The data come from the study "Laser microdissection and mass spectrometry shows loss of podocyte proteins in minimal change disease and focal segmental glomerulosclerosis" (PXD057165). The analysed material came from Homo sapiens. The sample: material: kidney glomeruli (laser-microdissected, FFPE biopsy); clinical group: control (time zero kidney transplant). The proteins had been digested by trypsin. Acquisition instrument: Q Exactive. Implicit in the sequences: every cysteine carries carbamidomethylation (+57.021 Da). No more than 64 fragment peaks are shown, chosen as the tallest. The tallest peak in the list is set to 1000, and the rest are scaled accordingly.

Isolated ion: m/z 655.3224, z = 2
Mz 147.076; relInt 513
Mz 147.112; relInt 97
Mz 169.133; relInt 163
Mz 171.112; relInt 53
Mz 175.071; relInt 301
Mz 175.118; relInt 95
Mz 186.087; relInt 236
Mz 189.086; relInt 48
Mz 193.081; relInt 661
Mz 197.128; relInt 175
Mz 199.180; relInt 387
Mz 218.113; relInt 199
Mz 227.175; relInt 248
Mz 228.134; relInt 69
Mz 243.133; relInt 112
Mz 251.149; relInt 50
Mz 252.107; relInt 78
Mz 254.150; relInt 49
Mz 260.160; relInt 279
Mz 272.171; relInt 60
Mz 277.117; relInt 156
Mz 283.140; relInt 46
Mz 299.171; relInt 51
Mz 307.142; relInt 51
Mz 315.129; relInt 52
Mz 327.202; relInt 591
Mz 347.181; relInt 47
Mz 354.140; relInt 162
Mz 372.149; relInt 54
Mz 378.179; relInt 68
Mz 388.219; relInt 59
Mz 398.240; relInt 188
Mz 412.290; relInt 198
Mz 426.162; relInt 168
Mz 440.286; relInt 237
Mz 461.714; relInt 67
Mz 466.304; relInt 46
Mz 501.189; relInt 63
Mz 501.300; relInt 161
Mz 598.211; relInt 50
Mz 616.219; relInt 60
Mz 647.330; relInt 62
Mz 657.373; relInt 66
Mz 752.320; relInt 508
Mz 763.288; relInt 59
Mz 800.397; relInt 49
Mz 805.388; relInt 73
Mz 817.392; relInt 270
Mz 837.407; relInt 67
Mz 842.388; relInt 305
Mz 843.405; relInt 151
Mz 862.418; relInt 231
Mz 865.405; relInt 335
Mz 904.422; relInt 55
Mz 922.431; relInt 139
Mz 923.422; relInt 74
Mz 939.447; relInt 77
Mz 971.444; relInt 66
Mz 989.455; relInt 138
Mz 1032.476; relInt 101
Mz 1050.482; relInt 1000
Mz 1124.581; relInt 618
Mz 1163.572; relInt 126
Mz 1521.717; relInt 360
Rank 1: HLNEEELGQLQ - 99%
Theoretical neutral mass: 1308.6310 Da; Error: -0.6 ppm; Cleavages seen: 6 of 10; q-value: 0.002; Source protein: Keratin, type II cytoskeletal 78 (KRT78, Q8N1N4); Taxon: Homo sapiens; Cleavage: one end was not made by the enzyme; Order not fixed by the main ion series: H1-L2, N3-E6
Annotated peaks:
1050.482  b9
147.076  y1
752.320  b6
865.405  b7
260.160  y2
922.431  b8
1163.572  b10
243.133  y2-NH3
1032.476  b9-H2O
837.407  a7
461.714  b8(2+)
388.219  y3
904.422  b8-H2O
299.171  int. LGQ
251.149  b2
347.181  b3-H2O